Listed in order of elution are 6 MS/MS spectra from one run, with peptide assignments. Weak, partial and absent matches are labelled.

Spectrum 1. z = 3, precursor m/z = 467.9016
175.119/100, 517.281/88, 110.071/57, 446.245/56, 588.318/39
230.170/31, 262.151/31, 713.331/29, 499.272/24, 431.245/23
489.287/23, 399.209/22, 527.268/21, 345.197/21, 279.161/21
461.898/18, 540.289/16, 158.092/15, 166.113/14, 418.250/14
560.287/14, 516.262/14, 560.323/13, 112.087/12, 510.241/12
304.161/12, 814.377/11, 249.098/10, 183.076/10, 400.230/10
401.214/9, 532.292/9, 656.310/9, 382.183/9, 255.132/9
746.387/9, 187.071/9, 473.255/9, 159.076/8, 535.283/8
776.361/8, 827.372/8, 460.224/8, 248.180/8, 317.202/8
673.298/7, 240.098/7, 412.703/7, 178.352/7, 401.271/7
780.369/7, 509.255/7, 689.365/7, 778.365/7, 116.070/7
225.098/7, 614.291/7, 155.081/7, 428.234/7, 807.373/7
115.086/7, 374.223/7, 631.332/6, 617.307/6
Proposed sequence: (+229.16)-DTAATGEQHSR
Certainty: very strong
Chemical formula: C53[13C]4H93N18[15N]O22; Calculated monoisotopic mass: 1400.6847 Da; Source protein: Rab11 family-interacting protein 3 (RAB11FIP3, O75154)
Peak labels:
| m/z | ion |
|---|---|
| 175.119 | y1 |
| 517.281 | b3 |
| 110.071 | imm H |
| 446.245 | b2 |
| 588.318 | b4 |
| 230.170 | intact tag |
| 262.151 | y2 |
| 713.331 | y6 |
| 499.272 | b3-H2O |
| 489.287 | a3 |
| 399.209 | y3 |
| 527.268 | y4 |
| 345.197 | b1 |
| 461.898 | prec-H2O+++ |
| 158.092 | y1-NH3 |
| 418.250 | a2 |
| 560.323 | a4 |
| 112.087 | imm R-NH3 |
| 510.241 | y4-NH3 |
| 814.377 | y7 |
| 656.310 | y5 |
| 382.183 | y3-NH3 |
| 255.132 | y4-H2O++ |
| 746.387 | b6 |
| 187.071 | GE internal |
| 159.076 | TG internal |
| 317.202 | a1 |
| 509.255 | y4-H2O |
| 689.365 | b5 |
| 225.098 | HS internal |
| 614.291 | b10++ |
| 428.234 | b2-H2O |

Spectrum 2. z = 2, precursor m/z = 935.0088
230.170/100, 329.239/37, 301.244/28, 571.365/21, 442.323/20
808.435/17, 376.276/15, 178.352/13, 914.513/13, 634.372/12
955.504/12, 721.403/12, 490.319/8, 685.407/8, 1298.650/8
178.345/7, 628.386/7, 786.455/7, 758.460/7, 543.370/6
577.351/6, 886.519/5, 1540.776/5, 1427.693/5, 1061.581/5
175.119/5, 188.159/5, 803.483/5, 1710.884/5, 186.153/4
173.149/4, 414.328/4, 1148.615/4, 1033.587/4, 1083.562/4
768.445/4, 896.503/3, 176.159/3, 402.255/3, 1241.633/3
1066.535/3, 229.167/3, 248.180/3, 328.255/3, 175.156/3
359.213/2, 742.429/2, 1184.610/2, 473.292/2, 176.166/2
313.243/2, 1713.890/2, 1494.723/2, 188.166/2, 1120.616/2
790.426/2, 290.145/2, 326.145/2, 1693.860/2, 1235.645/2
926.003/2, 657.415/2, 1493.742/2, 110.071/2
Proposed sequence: (+229.16)-VLEGGTQFSSGSNK(+229.16)
Certainty: very strong
Chemical formula: C75[13C]8H135N19[15N]2O27; Calculated monoisotopic mass: 1868.0045 Da
Peak labels:
| m/z | ion |
|---|---|
| 230.170 | intact tag |
| 329.239 | b1 |
| 301.244 | a1 |
| 571.365 | b3 |
| 442.323 | b2 |
| 808.435 | y6 |
| 376.276 | y1 |
| 914.513 | b7 |
| 634.372 | y4 |
| 955.504 | y7 |
| 721.403 | y5 |
| 490.319 | y2 |
| 685.407 | b5 |
| 1298.650 | y11 |
| 628.386 | b4 |
| 786.455 | b6 |
| 758.460 | a6 |
| 543.370 | a3 |
| 577.351 | y3 |
| 886.519 | a7 |
| 1540.776 | y13 |
| 1427.693 | y12 |
| 1061.581 | b8 |
| 414.328 | a2 |
| 1148.615 | b9 |
| 1033.587 | a8 |
| 1083.562 | y8 |
| 768.445 | b6-H2O |
| 896.503 | b7-H2O |
| 1241.633 | y10 |
| 1066.535 | y8-NH3 |
| 1184.610 | y9 |
| 473.292 | y2-NH3 |
| 1120.616 | a9 |
| 790.426 | y6-H2O |
| 1235.645 | b10 |
| 926.003 | prec-H2O++ |
| 657.415 | a5 |
| 1493.742 | b13 |

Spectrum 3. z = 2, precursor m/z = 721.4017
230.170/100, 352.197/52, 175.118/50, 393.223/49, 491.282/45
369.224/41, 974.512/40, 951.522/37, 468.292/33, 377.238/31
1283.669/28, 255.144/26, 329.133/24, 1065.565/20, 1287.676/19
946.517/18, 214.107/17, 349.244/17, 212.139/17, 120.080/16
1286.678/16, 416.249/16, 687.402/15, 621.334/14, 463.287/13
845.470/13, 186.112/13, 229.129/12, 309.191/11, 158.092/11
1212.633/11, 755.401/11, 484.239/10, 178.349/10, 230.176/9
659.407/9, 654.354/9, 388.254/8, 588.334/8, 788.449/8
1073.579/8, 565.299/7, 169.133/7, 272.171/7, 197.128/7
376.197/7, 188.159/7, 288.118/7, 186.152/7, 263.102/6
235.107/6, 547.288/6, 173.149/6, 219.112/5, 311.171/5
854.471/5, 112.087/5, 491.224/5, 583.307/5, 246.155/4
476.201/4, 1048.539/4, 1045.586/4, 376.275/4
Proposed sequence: (+229.16)-FNPVTGEVPPR
Certainty: very strong
Chemical formula: C63[13C]4H105N16[15N]O18; Calculated monoisotopic mass: 1440.7928 Da
Peak labels:
| m/z | ion |
|---|---|
| 230.170 | intact tag |
| 352.197 | y3-NH3 |
| 175.118 | y1 |
| 491.282 | b2 |
| 369.224 | y3 |
| 974.512 | b7 |
| 951.522 | y9 |
| 468.292 | y4 |
| 377.238 | b1 |
| 255.144 | y2-NH3 |
| 1065.565 | y10 |
| 946.517 | a7 |
| 349.244 | a1 |
| 120.080 | imm F |
| 687.402 | b4 |
| 463.287 | a2 |
| 845.470 | b6 |
| 158.092 | y1-NH3 |
| 755.401 | y7 |
| 484.239 | PVTGE internal |
| 659.407 | a4 |
| 654.354 | y6 |
| 588.334 | b3 |
| 788.449 | b5 |
| 1073.579 | b8 |
| 169.133 | PV-CO internal |
| 272.171 | y2 |
| 197.128 | PV internal |
| 288.118 | TGE internal |
| 311.171 | NPV internal |
| 854.471 | y8 |
| 112.087 | imm R-NH3 |
| 583.307 | PVTGEV internal |
| 1048.539 | y10-NH3 |
| 1045.586 | a8 |

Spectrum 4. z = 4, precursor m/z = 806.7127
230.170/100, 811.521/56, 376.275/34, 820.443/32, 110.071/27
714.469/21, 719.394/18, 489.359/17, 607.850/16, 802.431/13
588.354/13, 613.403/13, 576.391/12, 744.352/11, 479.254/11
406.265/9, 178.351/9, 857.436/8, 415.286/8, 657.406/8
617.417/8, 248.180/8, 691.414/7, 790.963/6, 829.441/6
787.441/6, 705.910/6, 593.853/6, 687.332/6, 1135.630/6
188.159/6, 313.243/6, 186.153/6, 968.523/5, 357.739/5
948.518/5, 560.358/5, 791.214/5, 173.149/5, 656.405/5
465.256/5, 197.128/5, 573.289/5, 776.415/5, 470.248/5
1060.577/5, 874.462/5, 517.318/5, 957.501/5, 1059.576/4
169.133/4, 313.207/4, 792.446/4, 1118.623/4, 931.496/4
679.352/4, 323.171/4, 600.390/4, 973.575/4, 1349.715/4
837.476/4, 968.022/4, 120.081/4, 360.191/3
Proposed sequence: (+229.16)-M(+15.99)MENGIK(+229.16)PVYVFDGK(+229.16)PPQLK(+229.16)
Certainty: weak
Alternative assignments: (+229.16)-MM(+15.99)ENGIK(+229.16)PVYVFDGK(+229.16)PPQLK(+229.16) (very weak)
Same sequence; the site is what is uncertain.
Peak labels, assuming the first:
| m/z | ion |
|---|---|
| 230.170 | intact tag |
| 811.521 | y5 |
| 376.275 | y1 |
| 714.469 | y4 |
| 489.359 | y2 |
| 613.403 | y7++ |
| 744.352 | b5-CH4SO |
| 406.265 | y5++ |
| 857.436 | b6-CH4SO |
| 617.417 | y3 |
| 687.332 | b4-CH4SO |
| 357.739 | y4++ |
| 573.289 | b3-CH4SO |
| 323.171 | PPQ internal |
| 600.390 | y3-NH3 |
| 973.575 | y13++ |
| 120.081 | imm F |
| 360.191 | PVY internal |

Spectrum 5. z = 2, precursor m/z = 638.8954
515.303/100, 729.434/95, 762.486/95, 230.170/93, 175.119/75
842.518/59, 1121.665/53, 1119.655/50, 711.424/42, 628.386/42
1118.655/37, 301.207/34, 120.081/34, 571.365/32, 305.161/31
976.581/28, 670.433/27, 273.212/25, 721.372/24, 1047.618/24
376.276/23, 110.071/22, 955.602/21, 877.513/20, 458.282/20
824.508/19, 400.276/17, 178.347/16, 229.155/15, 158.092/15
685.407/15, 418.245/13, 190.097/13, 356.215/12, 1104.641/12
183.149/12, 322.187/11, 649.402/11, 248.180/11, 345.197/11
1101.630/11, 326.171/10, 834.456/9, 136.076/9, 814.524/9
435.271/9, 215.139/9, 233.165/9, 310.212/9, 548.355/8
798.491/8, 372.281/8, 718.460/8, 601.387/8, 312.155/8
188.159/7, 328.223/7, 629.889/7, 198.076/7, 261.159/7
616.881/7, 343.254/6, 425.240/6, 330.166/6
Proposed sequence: (+229.16)-AVDITLLFR
Certainty: very strong
Chemical formula: C57[13C]4H102N13[15N]O15; Calculated monoisotopic mass: 1275.7754 Da
Peak labels:
| m/z | ion |
|---|---|
| 515.303 | b3 |
| 729.434 | b5 |
| 762.486 | y6 |
| 230.170 | intact tag |
| 175.119 | y1 |
| 842.518 | b6 |
| 711.424 | b5-H2O |
| 628.386 | b4 |
| 301.207 | b1 |
| 120.081 | imm F |
| 305.161 | y2-NH3 |
| 976.581 | y8 |
| 273.212 | a1 |
| 955.602 | b7 |
| 877.513 | y7 |
| 824.508 | b6-H2O |
| 400.276 | b2 |
| 158.092 | y1-NH3 |
| 418.245 | y3-NH3 |
| 322.187 | y2 |
| 649.402 | y5 |
| 814.524 | a6 |
| 435.271 | y3 |
| 215.139 | IT internal |
| 233.165 | LF-CO internal |
| 310.212 | ITL-H2O internal |
| 548.355 | y4 |
| 372.281 | a2 |
| 312.155 | DIT-H2O internal |
| 328.223 | ITL internal |
| 629.889 | prec-H2O++ |
| 261.159 | LF internal |
| 330.166 | DIT internal |

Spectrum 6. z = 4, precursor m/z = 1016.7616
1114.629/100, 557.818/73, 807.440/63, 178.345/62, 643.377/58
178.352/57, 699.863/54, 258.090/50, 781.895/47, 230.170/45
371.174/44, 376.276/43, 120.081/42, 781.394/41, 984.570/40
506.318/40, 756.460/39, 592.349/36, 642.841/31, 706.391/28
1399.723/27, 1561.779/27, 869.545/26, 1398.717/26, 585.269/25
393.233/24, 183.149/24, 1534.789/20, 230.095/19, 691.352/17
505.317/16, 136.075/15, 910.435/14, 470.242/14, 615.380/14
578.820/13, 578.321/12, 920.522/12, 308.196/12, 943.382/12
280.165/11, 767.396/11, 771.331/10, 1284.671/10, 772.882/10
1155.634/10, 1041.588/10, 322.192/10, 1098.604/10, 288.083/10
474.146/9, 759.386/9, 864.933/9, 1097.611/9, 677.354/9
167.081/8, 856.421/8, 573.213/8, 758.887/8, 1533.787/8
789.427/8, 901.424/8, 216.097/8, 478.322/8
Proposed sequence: (+229.16)-YLHLLDGNENYPC(+57.02)LVDADGDVISFPPITNSEK(+229.16)
Certainty: very strong
Chemical formula: C176[13C]8H281N41[15N]2O58S; Calculated monoisotopic mass: 4063.0290 Da; Source protein: Leucine-rich repeat-containing protein 47 (LRRC47, Q8N1G4)
Peak labels:
| m/z | ion |
|---|---|
| 1114.629 | y8 |
| 557.818 | y8++ |
| 807.440 | y5 |
| 643.377 | b3 |
| 699.863 | b10++ |
| 258.090 | PC(+57.02) internal |
| 781.895 | b11++ 13C |
| 230.170 | intact tag |
| 371.174 | PC(+57.02)L internal |
| 376.276 | y1 |
| 120.081 | imm F |
| 781.394 | b11++ |
| 984.570 | b6 |
| 506.318 | b2 |
| 756.460 | b4 |
| 592.349 | y3 |
| 642.841 | b9++ |
| 706.391 | y4 |
| 1399.723 | b10 13C |
| 1561.779 | b11 |
| 869.545 | b5 |
| 1398.717 | b10 |
| 585.269 | PC(+57.02)LVD internal |
| 393.233 | b1 |
| 230.095 | PC(+57.02)-CO internal |
| 691.352 | b10-NH3++ |
| 505.317 | y2 |
| 136.075 | imm Y |
| 470.242 | PC(+57.02)LV internal |
| 615.380 | a3 |
| 578.820 | b8++ 13C |
| 578.321 | b8++ |
| 920.522 | y6 |
| 308.196 | PPI internal |
| 1284.671 | b9 |
| 772.882 | b11-NH3++ |
| 1155.634 | b8 |
| 1041.588 | b7 |
| 322.192 | b3++ |
| 288.083 | DGD internal |
| 1097.611 | y8-NH3 |
| 1533.787 | a11 |
| 789.427 | y5-H2O |
| 901.424 | b13-NH3++ |
| 216.097 | TN internal |
| 478.322 | a2 |

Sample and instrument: Species listed for the study: Homo sapiens and Mus musculus. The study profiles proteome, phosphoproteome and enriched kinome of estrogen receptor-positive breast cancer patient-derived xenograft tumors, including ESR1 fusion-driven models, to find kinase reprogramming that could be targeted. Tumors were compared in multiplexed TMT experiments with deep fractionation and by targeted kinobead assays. Recorded for this sample: material: patient-derived xenograft tumor; clinical group: ER-positive breast cancer; fraction: 04. The digestion used trypsin. Instrument = LTQ Orbitrap; fragmentation = HCD.